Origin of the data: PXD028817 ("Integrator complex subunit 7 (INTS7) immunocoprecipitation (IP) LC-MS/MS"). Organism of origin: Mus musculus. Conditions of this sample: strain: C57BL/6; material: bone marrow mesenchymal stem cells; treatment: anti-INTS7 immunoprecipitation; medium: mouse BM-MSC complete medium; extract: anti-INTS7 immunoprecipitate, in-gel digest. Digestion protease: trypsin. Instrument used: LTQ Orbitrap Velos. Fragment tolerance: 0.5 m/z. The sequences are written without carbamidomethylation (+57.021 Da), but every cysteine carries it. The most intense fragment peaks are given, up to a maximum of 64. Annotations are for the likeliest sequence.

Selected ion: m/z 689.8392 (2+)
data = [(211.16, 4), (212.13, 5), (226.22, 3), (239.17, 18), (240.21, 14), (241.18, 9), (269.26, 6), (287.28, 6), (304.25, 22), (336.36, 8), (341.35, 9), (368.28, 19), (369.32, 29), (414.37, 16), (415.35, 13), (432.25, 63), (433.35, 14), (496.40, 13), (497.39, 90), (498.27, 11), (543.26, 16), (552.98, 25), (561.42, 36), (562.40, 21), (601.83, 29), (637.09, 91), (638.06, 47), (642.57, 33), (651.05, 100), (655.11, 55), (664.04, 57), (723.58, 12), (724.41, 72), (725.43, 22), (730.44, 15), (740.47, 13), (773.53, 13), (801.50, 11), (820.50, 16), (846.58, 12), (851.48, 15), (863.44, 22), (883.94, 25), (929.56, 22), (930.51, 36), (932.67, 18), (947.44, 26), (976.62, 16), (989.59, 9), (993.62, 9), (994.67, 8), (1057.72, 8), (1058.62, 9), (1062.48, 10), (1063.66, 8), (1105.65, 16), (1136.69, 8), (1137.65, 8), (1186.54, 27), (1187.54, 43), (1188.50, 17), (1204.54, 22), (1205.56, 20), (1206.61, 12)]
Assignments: 304.25 is y2 +ER, 432.25 is y3 +Q, 561.42 is y4 +E, 724.41 is y5 +Y, 993.62 is y7 +LR, 497.39 is y7^2, 947.44 is b7, 1204.54 is b9 +QE, 287.28 is y2-NH3, 543.26 is y4-H2O, 863.44 is y6-NH3, 1105.65 is y8-NH3, 239.17 is b2-H2O, 368.28 is b3-H2O, 369.32 is b3-NH3, 801.50 is b6-NH3, 929.56 is b7-H2O, 930.51 is b7-NH3, 1057.72 is b8-H2O, 1058.62 is b8-NH3, 1186.54 is b9-H2O, 1187.54 is b9-NH3, 433.35 is y3 isotope, 725.43 is y5 isotope, 1188.50 is b9-NH3 isotope, 1205.56 is b9 isotope
ID: QQELRYEQER (99%)
Modifications: none
Matched intensity: 47%
Bond coverage: 6 of 9
Neutral mass: 1377.664 Da
Order taken from the database: Q1-E3, L4-R5